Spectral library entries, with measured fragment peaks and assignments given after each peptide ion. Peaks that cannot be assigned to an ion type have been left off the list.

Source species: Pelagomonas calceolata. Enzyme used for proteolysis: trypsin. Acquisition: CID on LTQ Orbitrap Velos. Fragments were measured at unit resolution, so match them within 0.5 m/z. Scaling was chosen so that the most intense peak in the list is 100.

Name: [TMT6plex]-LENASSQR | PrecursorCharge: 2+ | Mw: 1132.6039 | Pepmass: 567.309
(472.33, 100%) "b2"
(662.36, 79%) "y6"
(744.48, 72%) "b5"
(791.46, 66%) "y7"
(657.40, 65%) "b4"
(586.40, 53%) "b3"
(959.60, 47%) "b7"
(343.27, 45%) "b1"
(792.48, 37%) "y7 13C"
(726.55, 35%) "b5-H2O"
(831.55, 32%) "b6"
(315.26, 32%) "a1"
(175.24, 29%) "y1"
(658.44, 29%) "b4 13C"
(813.49, 24%) "b6-H2O"
(373.21, 23%) "y3-NH3"
(960.59, 23%) "b7 13C"
(477.19, 21%) "y4"
(444.33, 20%) "a2"
(587.34, 20%) "b3 13C"
Estimated confidence: 99%

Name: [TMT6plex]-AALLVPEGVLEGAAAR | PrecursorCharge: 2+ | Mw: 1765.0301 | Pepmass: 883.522
(1069.60, 100%) "y11"
(598.40, 70%) "b4"
(697.50, 57%) "b5"
(1070.61, 49%) "y11 13C"
(485.31, 39%) "b3"
(1168.67, 26%) "y12"
(372.21, 21%) "b2"
(599.40, 18%) "b4 13C"
(698.50, 17%) "b5 13C"
(1169.67, 15%) "y12 13C"
(1281.72, 14%) "y13"
(843.46, 14%) "y9"
(1282.76, 10%) "y13 13C"
(301.15, 9%) "b1"
(445.23, 9%) "y5"
(486.27, 8%) "b3 13C"
(844.48, 6%) "y9 13C"
(1394.79, 5%) "y14"
(1465.86, 5%) "y15"
(1466.91, 5%) "y15 13C"
(669.58, 5%) "a5"
(1395.73, 5%) "y14 13C"
(570.42, 4%) "a4"
(923.62, 4%) "b7"
(1321.90, 4%) "b11"
(1052.65, 4%) "y11-NH3"
(344.20, 4%) "a2"
(373.20, 3%) "b2 13C"
(273.17, 3%) "a1"
Estimated confidence: 99%

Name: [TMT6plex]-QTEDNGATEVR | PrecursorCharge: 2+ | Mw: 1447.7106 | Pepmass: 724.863
(746.47, 100%) "y7"
(1175.65, 44%) "b9"
(675.45, 44%) "a4"
(274.15, 35%) "y2"
(588.37, 34%) "b3"
(747.44, 28%) "y7 13C"
(358.23, 27%) "b1"
(1091.58, 26%) "y10"
(1176.60, 19%) "b9 13C"
(1274.68, 17%) "b10"
(861.50, 17%) "y8"
(945.53, 16%) "b7"
(1092.62, 13%) "y10 13C"
(685.37, 12%) "b4-H2O"
(1157.65, 11%) "b9-H2O"
(632.39, 11%) "y6"
(874.51, 11%) "b6"
(703.47, 10%) "b4"
(729.44, 10%) "y7-NH3"
(330.23, 10%) "a1"
(459.29, 10%) "b2"
(817.47, 10%) "b5"
(1275.67, 9%) "b10 13C"
(1046.62, 8%) "b8"
(1158.66, 8%) "b9-H2O 13C"
(560.37, 7%) "a3"
(990.61, 7%) "y9"
Estimated confidence: 99%